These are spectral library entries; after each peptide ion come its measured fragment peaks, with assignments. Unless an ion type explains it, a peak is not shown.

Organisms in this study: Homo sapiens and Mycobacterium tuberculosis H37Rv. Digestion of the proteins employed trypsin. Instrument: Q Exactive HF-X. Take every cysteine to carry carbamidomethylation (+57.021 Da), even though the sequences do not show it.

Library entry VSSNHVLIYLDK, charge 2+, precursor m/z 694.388
110.07	42	imm H
129.10	79	y1-H2O
130.09	54	y1-NH3
136.08	68	imm Y
147.11	97	y1
159.11	20	a2
169.10	12	b2-H2O
187.11	21	b2
201.12	38	internal LD-CO
229.12	14	internal LD
237.13	11	internal HV
244.13	17	y2-H2O
245.11	9	y2-NH3
249.16	18	internal IY-CO
256.13	9	b3-H2O
262.14	100	y2
277.15	13	internal IY
339.14	9	internal SNH
375.22	43	y3
390.24	10	internal LIY
392.18	12	internal YLD
426.17	10	internal SSNH
497.25	33	a5
500.80	24	y8^2
525.24	54	b5
538.29	53	y4
596.32	18	a6
601.33	17	y10^2
624.31	54	b6
636.34	8	y11-NH3^2
644.85	40	y11^2
651.37	22	y5
685.38	9	precursor-H2O^2
685.87	14	precursor-NH3^2
686.37	16	precursor-NH3^2 isotope
737.40	55	b7
764.46	49	y6
822.48	8	a8
833.46	9	b8-NH3
850.48	52	b8
863.52	42	y7
1000.58	20	y8
1013.54	32	b9
ID confidence: probable, 90%